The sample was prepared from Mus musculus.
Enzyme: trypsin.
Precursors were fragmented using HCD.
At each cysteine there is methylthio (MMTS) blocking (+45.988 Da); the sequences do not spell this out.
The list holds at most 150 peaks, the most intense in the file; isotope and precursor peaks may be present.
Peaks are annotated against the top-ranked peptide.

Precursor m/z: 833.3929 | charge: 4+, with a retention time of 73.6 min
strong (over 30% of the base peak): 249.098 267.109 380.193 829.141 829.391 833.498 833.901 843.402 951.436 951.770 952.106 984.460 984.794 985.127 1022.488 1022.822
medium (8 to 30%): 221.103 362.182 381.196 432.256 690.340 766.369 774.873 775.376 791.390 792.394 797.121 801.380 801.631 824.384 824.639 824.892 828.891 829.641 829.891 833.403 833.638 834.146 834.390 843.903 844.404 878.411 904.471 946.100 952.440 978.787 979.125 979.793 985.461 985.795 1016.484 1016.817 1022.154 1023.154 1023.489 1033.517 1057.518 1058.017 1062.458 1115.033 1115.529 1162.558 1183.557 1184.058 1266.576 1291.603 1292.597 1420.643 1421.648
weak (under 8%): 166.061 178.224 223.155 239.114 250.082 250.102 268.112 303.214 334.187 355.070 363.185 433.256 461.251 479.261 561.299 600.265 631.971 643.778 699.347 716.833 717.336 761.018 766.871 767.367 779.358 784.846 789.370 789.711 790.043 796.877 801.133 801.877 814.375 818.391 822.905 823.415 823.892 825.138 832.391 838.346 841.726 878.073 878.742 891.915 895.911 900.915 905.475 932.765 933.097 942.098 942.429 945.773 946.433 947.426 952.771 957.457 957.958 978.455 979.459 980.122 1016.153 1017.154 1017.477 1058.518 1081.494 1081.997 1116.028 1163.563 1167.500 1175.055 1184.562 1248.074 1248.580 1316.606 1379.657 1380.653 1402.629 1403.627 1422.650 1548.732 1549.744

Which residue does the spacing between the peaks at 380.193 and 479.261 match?
Gap 99.068: valine (V), residue mass 99.068.

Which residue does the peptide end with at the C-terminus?
Lysine, symbol K.

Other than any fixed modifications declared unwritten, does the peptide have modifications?
No, none to report.

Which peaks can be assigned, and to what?
y2 +RK: 303.21
y3 +E: 432.26
y4 +E: 561.30
y5 +E: 690.34
y6 +T: 791.39
y7 +L: 904.47
y8 +E: 1033.52
y9 +E: 1162.56
y10 +E: 1291.60
y11 +E: 1420.64
y12 +K: 1548.73
y12^2: 774.87
y13^2 +H: 843.40
y14^2 +D: 900.92
y15^2 +L: 957.46
y17^2 +SL: 1057.52
y18^2 +D: 1115.03
y19^2 +H: 1183.56
y19^3: 789.37
y20^2 +E: 1248.07
y21^2 +H: 1316.61
y21^3: 878.07
y23^3 +GY: 951.44
y24^3 +V: 984.46
y25^3 +I: 1022.15
y25^4: 766.87
y26^4 +H: 801.13
b2 +EH: 267.11
b3 +I: 380.19
b4 +V: 479.26
b6 +GY: 699.35
b15^2: 891.92
y11-H2O: 1402.63
y11-NH3: 1403.63
y19-NH3^2: 1175.06
b2-H2O: 249.10
b3-H2O: 362.18
b4-H2O: 461.25
b7-H2O: 818.39
b10-H2O^2: 600.27
b11-H2O^2: 643.78
b14-H2O^2: 814.38
a2: 239.11
precursor-H2O^4: 828.89
precursor-NH3^4: 829.14
b2-H2O iso1: 250.10
b2 iso1: 268.11
b3-H2O iso1: 363.19
b3 iso1: 381.20
y12^2 iso1: 775.38
y19^3 iso1: 789.71
y19^3 iso2: 790.04
y6 iso1: 792.39
y26^4 iso1: 801.38
y26^4 iso2: 801.63
y26^4 iso3: 801.88
precursor-NH3^4 iso1: 829.39
precursor-NH3^4 iso2: 829.64
precursor-NH3^4 iso3: 829.89
y13^2 iso1: 843.90
y13^2 iso2: 844.40
y21^3 iso1: 878.41
y21^3 iso2: 878.74
y7 iso1: 905.48
y23^3 iso1: 951.77
y23^3 iso2: 952.11
y23^3 iso3: 952.44
y15^2 iso1: 957.96
y24^3 iso1: 984.79
y24^3 iso2: 985.13
y24^3 iso3: 985.46
y25^3 iso1: 1022.49
y25^3 iso2: 1022.82
y25^3 iso3: 1023.15
y17^2 iso1: 1058.02
y17^2 iso2: 1058.52
y18^2 iso1: 1115.53
y18^2 iso2: 1116.03
y9 iso1: 1163.56
y19^2 iso1: 1184.06
y19^2 iso2: 1184.56
y20^2 iso1: 1248.58
y10 iso1: 1292.60
y11 iso1: 1421.65
y11 iso2: 1422.65
y12 iso1: 1549.74

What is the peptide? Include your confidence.
EHIVGYHEHDSLLDHKEEEELTEEERK, secure